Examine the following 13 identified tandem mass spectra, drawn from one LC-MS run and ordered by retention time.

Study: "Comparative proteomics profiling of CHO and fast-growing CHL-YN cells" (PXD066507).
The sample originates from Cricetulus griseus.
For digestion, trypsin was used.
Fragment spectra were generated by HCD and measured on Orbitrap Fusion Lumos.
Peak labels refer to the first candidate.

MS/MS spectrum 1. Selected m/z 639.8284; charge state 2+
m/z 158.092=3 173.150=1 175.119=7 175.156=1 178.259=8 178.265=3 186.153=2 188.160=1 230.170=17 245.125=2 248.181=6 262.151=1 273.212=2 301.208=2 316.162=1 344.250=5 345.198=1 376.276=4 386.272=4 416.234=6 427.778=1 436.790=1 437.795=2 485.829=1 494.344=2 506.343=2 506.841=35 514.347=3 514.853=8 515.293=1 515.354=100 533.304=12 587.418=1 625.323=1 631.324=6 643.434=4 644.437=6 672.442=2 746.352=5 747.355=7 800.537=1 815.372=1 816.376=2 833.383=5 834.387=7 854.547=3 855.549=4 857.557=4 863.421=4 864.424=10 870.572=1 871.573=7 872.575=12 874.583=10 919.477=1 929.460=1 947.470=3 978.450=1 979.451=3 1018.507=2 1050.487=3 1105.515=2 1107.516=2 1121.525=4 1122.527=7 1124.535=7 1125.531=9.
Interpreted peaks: 175.119 [y1 +R]; 262.151 [y2 +S]; 533.304 [y5 +SLA]; 863.421 [y8 +SQD]; 978.450 [y9 +D]; 301.208 [b1 +[TMT6plex]-A]; 416.234 [b2 +D]; 631.324 [b4 +SQ]; 746.352 [b5 +D]; 833.383 [b6 +S]; 158.092 [y1-NH3]; 245.125 [y2-NH3]; 316.162 [y3-NH3]; 515.293 [y5-H2O]; 815.372 [b6-H2O]; 273.212 [a1]; 230.170 [intact tag]
Proposed peptide: [TMT6plex]-ADSQDSLASR
Match probability: 0.99
Measured neutral mass: 1277.642 Da; Order not fixed by the main ion series: S3-Q4, L7-A8

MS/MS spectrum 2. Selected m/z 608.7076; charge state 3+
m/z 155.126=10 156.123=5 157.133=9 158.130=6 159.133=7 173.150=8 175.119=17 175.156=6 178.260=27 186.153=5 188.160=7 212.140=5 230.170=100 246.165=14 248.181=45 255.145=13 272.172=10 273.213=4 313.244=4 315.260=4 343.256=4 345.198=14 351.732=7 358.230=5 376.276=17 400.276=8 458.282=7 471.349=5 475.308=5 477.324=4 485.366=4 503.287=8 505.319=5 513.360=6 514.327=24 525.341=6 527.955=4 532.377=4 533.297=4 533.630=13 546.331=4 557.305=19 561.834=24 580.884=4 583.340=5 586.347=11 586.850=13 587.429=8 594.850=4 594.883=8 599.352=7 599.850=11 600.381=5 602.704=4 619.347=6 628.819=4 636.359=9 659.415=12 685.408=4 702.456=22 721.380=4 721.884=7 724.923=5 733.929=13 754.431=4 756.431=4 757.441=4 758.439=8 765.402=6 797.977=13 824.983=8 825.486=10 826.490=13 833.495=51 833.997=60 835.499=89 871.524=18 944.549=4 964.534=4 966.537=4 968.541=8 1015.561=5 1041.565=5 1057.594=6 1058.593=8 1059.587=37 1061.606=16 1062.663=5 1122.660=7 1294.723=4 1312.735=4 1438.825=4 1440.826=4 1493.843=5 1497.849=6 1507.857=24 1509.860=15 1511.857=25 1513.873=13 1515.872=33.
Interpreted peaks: 376.276 [y1 +K[TMT6plex]]; 505.319 [y2 +E]; 636.359 [y3 +M]; 765.402 [y4 +E]; 1122.660 [y5 +K[TMT6plex]]; 561.834 [y5++]; 619.347 [y6++ +D]; 587.429 [b1 +[TMT6plex]-K[TMT6plex]]; 702.456 [b2 +D]; 351.732 [b2++]; 594.883 [b4++ +K[TMT6plex]E]; 724.923 [b6++ +ME]; 602.704 [prec-H2O+++]; 230.170 [intact tag]
Proposed peptide: [TMT6plex]-K[TMT6plex]DK[TMT6plex]EMEK[TMT6plex]
Match probability: 0.90
Measured neutral mass: 1823.101 Da; Order not fixed by the main ion series: none

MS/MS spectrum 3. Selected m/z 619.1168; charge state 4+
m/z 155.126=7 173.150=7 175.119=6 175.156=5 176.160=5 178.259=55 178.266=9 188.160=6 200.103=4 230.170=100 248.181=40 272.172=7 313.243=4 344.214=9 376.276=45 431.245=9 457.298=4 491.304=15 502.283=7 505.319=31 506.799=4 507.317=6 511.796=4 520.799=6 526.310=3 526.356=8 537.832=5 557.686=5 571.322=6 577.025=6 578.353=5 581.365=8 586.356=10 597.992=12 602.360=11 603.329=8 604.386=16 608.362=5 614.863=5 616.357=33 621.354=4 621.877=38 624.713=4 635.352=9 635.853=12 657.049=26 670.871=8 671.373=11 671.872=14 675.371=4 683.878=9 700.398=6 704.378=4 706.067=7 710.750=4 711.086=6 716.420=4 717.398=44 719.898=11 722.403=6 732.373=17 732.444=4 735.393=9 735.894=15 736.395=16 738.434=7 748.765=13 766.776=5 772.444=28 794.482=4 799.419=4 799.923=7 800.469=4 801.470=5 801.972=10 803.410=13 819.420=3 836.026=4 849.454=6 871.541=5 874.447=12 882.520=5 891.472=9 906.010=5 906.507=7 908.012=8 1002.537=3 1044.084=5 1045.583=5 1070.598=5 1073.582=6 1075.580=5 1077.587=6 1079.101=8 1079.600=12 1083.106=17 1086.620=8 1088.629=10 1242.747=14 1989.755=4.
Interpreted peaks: 376.276 [y1 +K[TMT6plex]]; 505.319 [y2 +E]; 717.398 [y4 +PD]; 537.832 [y5++ +K[TMT6plex]]; 1242.747 [y7 +PA]; 621.877 [y7++]; 836.026 [y9++ +AK[TMT6plex]]; 557.686 [y9+++]; 871.541 [y10++ +A]; 581.365 [y10+++]; 710.750 [y14+++]; 344.214 [b1 +[TMT6plex]-N]; 431.245 [b2 +S]; 502.283 [b3 +A]; 603.329 [b4 +T]; 732.373 [b5 +E]; 803.410 [b6 +A]; 874.447 [b7 +A]; 616.357 [b8++ +K[TMT6plex]]; 700.398 [b10++ +PA]; 586.356 [b11+++ +K[TMT6plex]]; 657.049 [b13+++ +PD]; 704.378 [a5]; 614.863 [prec-NH3++++]; 526.356 [internal AK[TMT6plex]P]; 738.434 [internal PAK[TMT6plex]PD]; 230.170 [intact tag]; 711.086 [y14+++ isotope]
Proposed peptide: [TMT6plex]-NSATEAAK[TMT6plex]PAK[TMT6plex]PDEK[TMT6plex]
Match probability: 0.99
Measured neutral mass: 2472.438 Da; Order not fixed by the main ion series: P9-A10, P12-D13

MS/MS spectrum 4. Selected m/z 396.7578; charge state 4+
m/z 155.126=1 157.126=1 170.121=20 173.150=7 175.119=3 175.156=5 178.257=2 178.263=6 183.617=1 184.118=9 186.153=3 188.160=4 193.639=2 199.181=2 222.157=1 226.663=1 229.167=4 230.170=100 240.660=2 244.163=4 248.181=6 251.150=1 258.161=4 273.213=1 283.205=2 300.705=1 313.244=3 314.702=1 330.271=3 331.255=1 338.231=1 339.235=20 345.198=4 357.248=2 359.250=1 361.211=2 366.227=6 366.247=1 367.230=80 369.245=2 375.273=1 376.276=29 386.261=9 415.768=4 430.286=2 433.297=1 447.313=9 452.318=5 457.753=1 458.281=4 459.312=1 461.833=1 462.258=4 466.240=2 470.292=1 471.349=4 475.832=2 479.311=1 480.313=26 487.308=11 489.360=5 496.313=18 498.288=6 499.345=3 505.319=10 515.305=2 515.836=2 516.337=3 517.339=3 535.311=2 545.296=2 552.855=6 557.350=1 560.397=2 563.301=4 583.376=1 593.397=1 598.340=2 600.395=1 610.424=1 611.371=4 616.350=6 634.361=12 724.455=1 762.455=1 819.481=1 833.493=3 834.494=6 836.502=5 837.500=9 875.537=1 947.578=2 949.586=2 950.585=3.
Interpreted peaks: 376.276 [y1 +K[TMT6plex]]; 505.319 [y2 +E]; 634.361 [y3 +E]; 496.313 [y4++ +K[TMT6plex]]; 552.855 [y5++ +L]; 367.230 [b1 +[TMT6plex]-H]; 184.118 [b1++]; 480.313 [b2 +L]; 240.660 [b2++]; 593.397 [b3 +L]; 475.832 [b4++ +K[TMT6plex]]; 359.250 [y1-NH3]; 487.308 [y2-H2O]; 616.350 [y3-H2O]; 600.395 [y6-H2O++]; 339.235 [a1]; 452.318 [a2]; 471.349 [internal LK[TMT6plex]]; 230.170 [intact tag]
Proposed peptide: [TMT6plex]-HLLK[TMT6plex]EEK[TMT6plex]
Match probability: 0.98
Measured neutral mass: 1583.002 Da; Order not fixed by the main ion series: none

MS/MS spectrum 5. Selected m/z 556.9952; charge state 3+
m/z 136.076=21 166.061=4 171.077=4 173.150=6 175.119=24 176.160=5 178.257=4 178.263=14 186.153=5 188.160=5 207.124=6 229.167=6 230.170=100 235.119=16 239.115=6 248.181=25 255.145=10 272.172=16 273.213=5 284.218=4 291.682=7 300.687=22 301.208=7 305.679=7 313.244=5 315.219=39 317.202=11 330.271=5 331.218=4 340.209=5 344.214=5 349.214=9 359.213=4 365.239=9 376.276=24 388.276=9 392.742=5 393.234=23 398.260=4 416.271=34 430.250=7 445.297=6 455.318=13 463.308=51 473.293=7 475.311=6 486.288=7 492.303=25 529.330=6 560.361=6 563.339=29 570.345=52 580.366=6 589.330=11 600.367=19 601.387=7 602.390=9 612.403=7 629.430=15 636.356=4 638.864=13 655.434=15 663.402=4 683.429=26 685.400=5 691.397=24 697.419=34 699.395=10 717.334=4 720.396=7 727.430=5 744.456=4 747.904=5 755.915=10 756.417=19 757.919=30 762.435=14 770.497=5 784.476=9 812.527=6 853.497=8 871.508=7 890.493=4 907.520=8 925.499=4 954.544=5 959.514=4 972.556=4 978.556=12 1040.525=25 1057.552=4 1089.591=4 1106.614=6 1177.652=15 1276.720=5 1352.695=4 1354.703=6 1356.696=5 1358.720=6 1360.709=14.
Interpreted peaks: 376.276 [y1 +K[TMT6plex]]; 463.308 [y2 +S]; 600.367 [y3 +H]; 300.687 [y3++]; 697.419 [y4 +P]; 349.214 [y4++]; 317.202 [b1 +[TMT6plex]-S]; 416.271 [b2 +V]; 570.345 [b4 +PG]; 683.429 [b5 +I]; 784.476 [b6 +T]; 871.508 [b7 +S]; 972.556 [b8 +T]; 445.297 [y2-H2O]; 291.682 [y3-H2O++]; 340.209 [y4-H2O++]; 398.260 [b2-H2O]; 853.497 [b7-H2O]; 954.544 [b8-H2O]; 388.276 [a2]; 655.434 [a5]; 230.170 [intact tag]
Proposed peptide: [TMT6plex]-SVPGITSTPHSK[TMT6plex]
Match probability: 0.99
Measured neutral mass: 1667.964 Da; Order not fixed by the main ion series: P3-G4
Another precursor seems to contribute: [TMT6plex]-YVAQAYDK[TMT6plex]PR [z=3] - 175.119 [y1]; 272.172 [y2]; 492.303 [b2]; 563.339 [b3]; 629.430 [y3]; 691.397 [b4]; 744.456 [y4]; 762.435 [b5]; 907.520 [y5]; 925.499 [b6]; 978.556 [y6]; 1040.525 [b7]; 1106.614 [y7]; 1177.652 [y8]; 1276.720 [y9]

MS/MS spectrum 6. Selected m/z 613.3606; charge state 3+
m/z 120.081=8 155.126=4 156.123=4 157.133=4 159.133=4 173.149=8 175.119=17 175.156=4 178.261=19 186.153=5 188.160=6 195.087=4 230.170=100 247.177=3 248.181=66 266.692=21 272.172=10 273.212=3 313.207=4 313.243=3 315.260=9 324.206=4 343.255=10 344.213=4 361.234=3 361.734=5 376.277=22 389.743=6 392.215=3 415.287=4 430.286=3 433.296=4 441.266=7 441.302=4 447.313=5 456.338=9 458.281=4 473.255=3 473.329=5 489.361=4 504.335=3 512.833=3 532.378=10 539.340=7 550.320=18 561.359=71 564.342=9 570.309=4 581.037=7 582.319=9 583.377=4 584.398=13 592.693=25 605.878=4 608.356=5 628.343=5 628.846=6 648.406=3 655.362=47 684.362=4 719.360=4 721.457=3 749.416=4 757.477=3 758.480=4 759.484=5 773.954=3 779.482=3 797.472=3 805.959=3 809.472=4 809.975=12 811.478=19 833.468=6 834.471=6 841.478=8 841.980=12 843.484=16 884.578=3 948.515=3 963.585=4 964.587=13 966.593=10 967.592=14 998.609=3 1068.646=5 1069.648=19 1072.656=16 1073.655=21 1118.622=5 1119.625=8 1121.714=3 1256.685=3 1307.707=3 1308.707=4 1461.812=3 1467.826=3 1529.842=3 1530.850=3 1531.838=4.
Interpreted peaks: 175.119 [y1 +R]; 532.378 [y2 +K[TMT6plex]]; 266.692 [y2++]; 324.206 [y3++ +D]; 833.468 [y5 +AD]; 343.255 [b1 +[TMT6plex]-L]; 456.338 [b2 +L]; 584.398 [b3 +Q]; 721.457 [b4 +H]; 361.234 [b4++]; 389.743 [b5++ +G]; 315.260 [a1]; 230.170 [intact tag]; 834.471 [y5 isotope]
Proposed peptide: [TMT6plex]-LLQHGINADDK[TMT6plex]R
Match probability: 0.90
Measured neutral mass: 1837.060 Da; Order not fixed by the main ion series: I6-N7, A8-D9

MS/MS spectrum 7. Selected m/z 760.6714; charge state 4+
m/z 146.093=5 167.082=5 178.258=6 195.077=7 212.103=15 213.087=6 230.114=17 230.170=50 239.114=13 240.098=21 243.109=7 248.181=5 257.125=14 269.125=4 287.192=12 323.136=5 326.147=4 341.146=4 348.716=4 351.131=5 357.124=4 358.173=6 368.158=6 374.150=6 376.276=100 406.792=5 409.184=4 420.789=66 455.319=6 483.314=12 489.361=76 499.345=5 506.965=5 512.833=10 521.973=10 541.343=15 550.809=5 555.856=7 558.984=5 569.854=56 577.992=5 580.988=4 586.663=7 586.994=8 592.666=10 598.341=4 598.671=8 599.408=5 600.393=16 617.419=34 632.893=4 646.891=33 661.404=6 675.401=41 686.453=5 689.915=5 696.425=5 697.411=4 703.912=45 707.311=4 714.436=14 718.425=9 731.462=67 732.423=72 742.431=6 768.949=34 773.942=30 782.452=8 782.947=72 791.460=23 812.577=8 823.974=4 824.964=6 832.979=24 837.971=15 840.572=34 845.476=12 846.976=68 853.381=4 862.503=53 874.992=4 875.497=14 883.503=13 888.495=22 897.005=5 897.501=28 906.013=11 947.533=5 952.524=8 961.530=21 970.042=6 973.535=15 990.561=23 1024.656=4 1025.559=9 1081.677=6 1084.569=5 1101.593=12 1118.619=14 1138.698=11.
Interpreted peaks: 376.276 [y1 +K[TMT6plex]]; 489.361 [y2 +L]; 617.419 [y3 +Q]; 731.462 [y4 +N]; 862.503 [y5 +M]; 990.561 [y6 +Q]; 1118.619 [y7 +Q]; 287.192 [b1 +[TMT6plex]-G]; 483.314 [b3 +PV]; 840.572 [b4 +K[TMT6plex]]; 420.789 [b4++]; 1024.656 [b6 +PS]; 512.833 [b6++]; 1081.677 [b7 +G]; 541.343 [b7++]; 1138.698 [b8 +G]; 569.854 [b8++]; 646.891 [b10++ +PG]; 675.401 [b11++ +G]; 703.912 [b12++ +G]; 732.423 [b13++ +G]; 782.947 [b14++ +T]; 846.976 [b15++ +Q]; 897.501 [b16++ +T]; 961.530 [b17++ +Q]; 1025.559 [b18++ +Q]; 599.408 [y3-H2O]; 600.393 [y3-NH3]; 714.436 [y4-NH3]; 845.476 [y5-NH3]; 973.535 [y6-NH3]; 1101.593 [y7-NH3]; 773.942 [b14-H2O++]; 837.971 [b15-H2O++]; 888.495 [b16-H2O++]; 952.524 [b17-H2O++]; 455.319 [a3]; 812.577 [a4]; 212.103 [internal GGP]; 230.114 [internal TQ]; 243.109 [internal NQ]; 257.125 [internal QQ]; 269.125 [internal GGPG]; 326.147 [internal PGGGG]; 358.173 [internal QTQ]; 374.150 [internal QMN]; 230.170 [intact tag]
Proposed peptide: [TMT6plex]-GPVK[TMT6plex]PSGGPGGGGTQTQQQMNQLK[TMT6plex]
Match probability: 0.99
Measured neutral mass: 3038.656 Da; Order not fixed by the main ion series: P2-V3, P5-S6, P9-G10

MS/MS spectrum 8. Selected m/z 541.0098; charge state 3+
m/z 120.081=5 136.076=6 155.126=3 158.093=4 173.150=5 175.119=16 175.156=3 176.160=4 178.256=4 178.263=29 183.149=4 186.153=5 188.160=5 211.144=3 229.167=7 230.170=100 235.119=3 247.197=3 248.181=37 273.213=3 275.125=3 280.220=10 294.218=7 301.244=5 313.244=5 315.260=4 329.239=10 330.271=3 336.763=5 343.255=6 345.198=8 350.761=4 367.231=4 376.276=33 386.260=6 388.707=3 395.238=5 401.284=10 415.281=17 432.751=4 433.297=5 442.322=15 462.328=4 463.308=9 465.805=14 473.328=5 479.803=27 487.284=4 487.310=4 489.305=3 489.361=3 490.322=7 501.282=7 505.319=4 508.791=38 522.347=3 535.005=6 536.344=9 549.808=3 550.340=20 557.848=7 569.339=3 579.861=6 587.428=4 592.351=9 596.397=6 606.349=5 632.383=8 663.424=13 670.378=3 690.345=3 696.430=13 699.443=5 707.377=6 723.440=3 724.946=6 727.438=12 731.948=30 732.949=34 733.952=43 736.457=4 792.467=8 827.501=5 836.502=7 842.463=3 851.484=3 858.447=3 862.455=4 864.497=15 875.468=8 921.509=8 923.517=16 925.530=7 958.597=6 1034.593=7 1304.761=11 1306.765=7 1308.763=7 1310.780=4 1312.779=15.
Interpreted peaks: 376.276 [y1 +K[TMT6plex]]; 463.308 [y2 +S]; 550.340 [y3 +S]; 663.424 [y4 +L]; 792.467 [y5 +E]; 921.509 [y6 +E]; 1034.593 [y7 +L]; 587.428 [b1 +[TMT6plex]-K[TMT6plex]]; 294.218 [b1++]; 350.761 [b2++ +L]; 415.281 [b3++ +E]; 958.597 [b4 +E]; 479.803 [b4++]; 536.344 [b5++ +L]; 579.861 [b6++ +S]; 508.791 [y7-H2O++]; 535.005 [prec-H2O+++]; 230.170 [intact tag]
Proposed peptide: [TMT6plex]-K[TMT6plex]LEELSSK[TMT6plex]
Match probability: 0.99
Measured neutral mass: 1620.008 Da; Order not fixed by the main ion series: none

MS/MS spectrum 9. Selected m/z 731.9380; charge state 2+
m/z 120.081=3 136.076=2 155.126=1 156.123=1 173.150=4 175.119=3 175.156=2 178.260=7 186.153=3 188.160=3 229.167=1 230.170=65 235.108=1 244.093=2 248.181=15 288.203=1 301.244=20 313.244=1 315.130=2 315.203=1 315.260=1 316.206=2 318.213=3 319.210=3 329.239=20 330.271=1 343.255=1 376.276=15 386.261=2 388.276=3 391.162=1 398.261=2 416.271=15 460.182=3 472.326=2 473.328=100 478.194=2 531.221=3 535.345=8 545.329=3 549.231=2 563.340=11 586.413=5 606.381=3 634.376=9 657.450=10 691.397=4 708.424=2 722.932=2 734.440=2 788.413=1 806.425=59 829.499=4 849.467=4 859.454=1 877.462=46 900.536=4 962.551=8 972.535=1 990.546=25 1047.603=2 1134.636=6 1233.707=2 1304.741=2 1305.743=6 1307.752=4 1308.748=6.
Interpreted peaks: 376.276 [y1 +K[TMT6plex]]; 473.328 [y2 +P]; 586.413 [y3 +I]; 657.450 [y4 +A]; 829.499 [y6 +GD]; 900.536 [y7 +A]; 1047.603 [y8 +F]; 1134.636 [y9 +S]; 329.239 [b1 +[TMT6plex]-V]; 416.271 [b2 +S]; 563.340 [b3 +F]; 634.376 [b4 +A]; 691.397 [b5 +G]; 806.425 [b6 +D]; 877.462 [b7 +A]; 990.546 [b8 +I]; 398.261 [b2-H2O]; 545.329 [b3-H2O]; 788.413 [b6-H2O]; 859.454 [b7-H2O]; 972.535 [b8-H2O]; 301.244 [a1]; 388.276 [a2]; 535.345 [a3]; 606.381 [a4]; 849.467 [a7]; 962.551 [a8]; 722.932 [prec-H2O++]; 235.108 [internal SF]; 244.093 [internal AGD]; 315.130 [internal AGDA]; 391.162 [internal FAGD]; 120.081 [imm. F]; 230.170 [intact tag]
Proposed peptide: [TMT6plex]-VSFAGDAIPK[TMT6plex]
Match probability: 0.99
Measured neutral mass: 1461.861 Da; Order not fixed by the main ion series: none

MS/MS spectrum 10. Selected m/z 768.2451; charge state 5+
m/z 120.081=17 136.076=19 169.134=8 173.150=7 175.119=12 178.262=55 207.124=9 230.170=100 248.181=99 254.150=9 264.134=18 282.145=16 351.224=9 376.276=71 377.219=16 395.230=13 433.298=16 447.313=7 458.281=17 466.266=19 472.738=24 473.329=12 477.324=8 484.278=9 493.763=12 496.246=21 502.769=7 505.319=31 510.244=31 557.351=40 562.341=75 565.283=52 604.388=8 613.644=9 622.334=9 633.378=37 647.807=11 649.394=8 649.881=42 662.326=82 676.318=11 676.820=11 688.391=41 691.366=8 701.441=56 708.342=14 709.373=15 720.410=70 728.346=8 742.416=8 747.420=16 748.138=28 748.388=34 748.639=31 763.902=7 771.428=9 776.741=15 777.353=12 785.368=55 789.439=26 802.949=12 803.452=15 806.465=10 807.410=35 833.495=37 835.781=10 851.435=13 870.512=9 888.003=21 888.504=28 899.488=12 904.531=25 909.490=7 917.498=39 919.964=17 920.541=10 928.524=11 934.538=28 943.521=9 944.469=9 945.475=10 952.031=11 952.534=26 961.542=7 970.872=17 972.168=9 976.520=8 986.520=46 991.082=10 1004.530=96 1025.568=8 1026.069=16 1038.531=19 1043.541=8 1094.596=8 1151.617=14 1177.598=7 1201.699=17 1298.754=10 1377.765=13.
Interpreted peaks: 376.276 [y1 +K[TMT6plex]]; 505.319 [y2 +E]; 604.388 [y3 +V]; 701.441 [y4 +P]; 351.224 [y4++]; 802.949 [y12++]; 708.342 [b4]; 807.410 [b5 +V]; 944.469 [b6 +H]; 472.738 [b6++]; 1043.541 [b7 +V]; 970.872 [b20+++]; 120.081 [imm. F]; 136.076 [imm. Y]; 230.170 [intact tag]; 803.452 [y12++ isotope]; 945.475 [b6 isotope]
Proposed peptide: [TMT6plex]-GYEEVHVPALK[TMT6plex]PK[TMT6plex]PFGSEEQLLPVEK[TMT6plex]
Match probability: 0.90
Measured neutral mass: 3836.189 Da; Order not fixed by the main ion series: G1-E4, P8-P14, F15-Q20

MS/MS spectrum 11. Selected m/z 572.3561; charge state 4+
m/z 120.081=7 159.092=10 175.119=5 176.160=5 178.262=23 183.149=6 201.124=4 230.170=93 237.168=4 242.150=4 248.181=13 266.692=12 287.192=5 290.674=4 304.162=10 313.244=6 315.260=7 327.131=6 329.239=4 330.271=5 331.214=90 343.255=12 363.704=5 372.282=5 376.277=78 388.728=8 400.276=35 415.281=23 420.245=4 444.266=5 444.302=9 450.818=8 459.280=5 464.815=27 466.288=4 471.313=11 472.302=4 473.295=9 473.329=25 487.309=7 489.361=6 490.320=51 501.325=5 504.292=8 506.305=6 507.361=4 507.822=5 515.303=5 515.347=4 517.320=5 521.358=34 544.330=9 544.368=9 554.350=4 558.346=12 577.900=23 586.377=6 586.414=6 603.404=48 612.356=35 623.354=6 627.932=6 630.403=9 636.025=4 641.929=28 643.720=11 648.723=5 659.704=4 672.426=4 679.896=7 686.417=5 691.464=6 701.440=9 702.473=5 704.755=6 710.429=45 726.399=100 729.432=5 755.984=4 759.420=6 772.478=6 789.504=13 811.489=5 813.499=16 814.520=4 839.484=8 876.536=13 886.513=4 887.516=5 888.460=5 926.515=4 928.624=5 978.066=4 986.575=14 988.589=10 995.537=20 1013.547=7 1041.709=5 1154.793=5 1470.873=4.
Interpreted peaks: 376.277 [y1 +K[TMT6plex]]; 266.692 [y2++ +R]; 331.214 [y3++ +E]; 388.728 [y4++ +D]; 623.354 [y8++]; 679.896 [y9++ +L]; 729.432 [y10++ +V]; 648.723 [y12+++ +K[TMT6plex]E]; 343.255 [b1 +[TMT6plex]-L]; 415.281 [b3++ +K[TMT6plex]E]; 928.624 [b4 +V]; 464.815 [b4++]; 1041.709 [b5 +L]; 521.358 [b5++]; 1154.793 [b6 +L]; 577.900 [b6++]; 641.929 [b7++ +Q]; 691.464 [b8++ +V]; 755.984 [b9++ +E]; 813.499 [b10++ +D]; 515.347 [y2-NH3]; 759.420 [y4-NH3]; 888.460 [y5-NH3]; 315.260 [a1]; 586.377 [internal K[TMT6plex]EV]; 230.170 [intact tag]
Proposed peptide: [TMT6plex]-LK[TMT6plex]EVLLQVEDERK[TMT6plex]
Match probability: 0.99
Measured neutral mass: 2285.395 Da; Order not fixed by the main ion series: K2-E3
Another precursor seems to contribute: [TMT6plex]-GLPDNISSVLNK[TMT6plex] [z=3] - 400.276 [b2]; 490.320 [y2]; 603.404 [y3]; 612.356 [b4]; 702.473 [y4]; 726.399 [b5]; 789.504 [y5]; 839.484 [b6]; 876.536 [y6]; 926.515 [b7]; 1013.547 [b8]

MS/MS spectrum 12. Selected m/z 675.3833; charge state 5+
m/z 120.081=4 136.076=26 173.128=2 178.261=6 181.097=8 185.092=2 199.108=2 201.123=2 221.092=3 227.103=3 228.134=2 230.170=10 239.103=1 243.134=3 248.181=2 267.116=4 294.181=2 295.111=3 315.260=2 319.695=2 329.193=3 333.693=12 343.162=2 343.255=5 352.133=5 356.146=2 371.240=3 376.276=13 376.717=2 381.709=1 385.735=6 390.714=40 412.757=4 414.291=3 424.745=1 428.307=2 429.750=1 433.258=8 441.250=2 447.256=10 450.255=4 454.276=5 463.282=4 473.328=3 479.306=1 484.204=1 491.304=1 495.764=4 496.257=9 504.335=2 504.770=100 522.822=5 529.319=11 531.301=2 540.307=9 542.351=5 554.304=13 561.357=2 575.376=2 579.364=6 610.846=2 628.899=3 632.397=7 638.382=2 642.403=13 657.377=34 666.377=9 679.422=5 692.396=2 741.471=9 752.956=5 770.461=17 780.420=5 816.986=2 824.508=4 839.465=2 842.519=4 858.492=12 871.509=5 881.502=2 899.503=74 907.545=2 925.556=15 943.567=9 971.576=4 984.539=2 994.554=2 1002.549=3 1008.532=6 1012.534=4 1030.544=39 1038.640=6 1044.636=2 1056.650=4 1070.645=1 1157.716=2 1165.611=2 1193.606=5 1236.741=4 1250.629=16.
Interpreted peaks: 376.276 [y1 +K[TMT6plex]]; 473.328 [y2 +P]; 479.306 [y7++]; 1044.636 [y8 +S]; 522.822 [y8++]; 1157.716 [y9 +L]; 579.364 [y9++]; 628.899 [y10++ +V]; 679.422 [y11++ +T]; 752.956 [y12++ +F]; 816.986 [y13++ +Q]; 881.502 [y14++ +E]; 994.554 [y16++ +PE]; 428.307 [b2 +[TMT6plex]-VV]; 575.376 [b3 +F]; 632.397 [b4 +G]; 858.492 [b6 +PE]; 971.576 [b7 +L]; 1070.645 [b8 +V]; 120.081 [imm. F]; 230.170 [intact tag]
Proposed peptide: [TMT6plex]-VVFGPELVSLDPEEQFTVLSLSAGRPK[TMT6plex]
Match probability: 0.90
Measured neutral mass: 3371.880 Da; Order not fixed by the main ion series: V1-V2, P5-E6, S9-D11, P12-E13, L21-R25

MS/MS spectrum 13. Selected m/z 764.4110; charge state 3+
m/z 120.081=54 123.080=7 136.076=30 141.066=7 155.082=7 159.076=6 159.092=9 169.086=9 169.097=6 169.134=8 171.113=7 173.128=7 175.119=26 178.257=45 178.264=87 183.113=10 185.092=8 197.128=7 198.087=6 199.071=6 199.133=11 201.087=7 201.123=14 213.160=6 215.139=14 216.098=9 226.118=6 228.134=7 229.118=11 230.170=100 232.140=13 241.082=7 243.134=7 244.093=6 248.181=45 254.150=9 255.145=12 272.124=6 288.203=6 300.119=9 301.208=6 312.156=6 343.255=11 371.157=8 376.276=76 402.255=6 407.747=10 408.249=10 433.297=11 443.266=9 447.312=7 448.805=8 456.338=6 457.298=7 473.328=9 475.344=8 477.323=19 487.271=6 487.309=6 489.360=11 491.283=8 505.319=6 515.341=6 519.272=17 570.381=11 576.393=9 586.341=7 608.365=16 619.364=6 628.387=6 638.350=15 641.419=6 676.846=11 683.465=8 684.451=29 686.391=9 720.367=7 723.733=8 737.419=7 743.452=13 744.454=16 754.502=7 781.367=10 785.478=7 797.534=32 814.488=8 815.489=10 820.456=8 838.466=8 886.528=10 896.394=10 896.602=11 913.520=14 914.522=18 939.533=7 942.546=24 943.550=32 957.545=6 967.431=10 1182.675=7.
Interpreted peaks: 175.119 [y1 +R]; 288.203 [y2 +I]; 519.272 [y4 +AC[Carbamidomethyl]]; 781.367 [y6 +FD]; 896.394 [y7 +D]; 967.431 [y8 +A]; 343.255 [b1 +[TMT6plex]-I]; 456.338 [b2 +L]; 684.451 [b4 +LD]; 797.534 [b5 +L]; 896.602 [b6 +V]; 120.081 [imm. F]; 230.170 [intact tag]
Proposed peptide: [TMT6plex]-ILLDLVEEAVADFDAC[Carbamidomethyl]IR
Match probability: 0.99
Measured neutral mass: 2290.211 Da; Order not fixed by the main ion series: L3-D4, E7-V10, F13-D14, A15-C16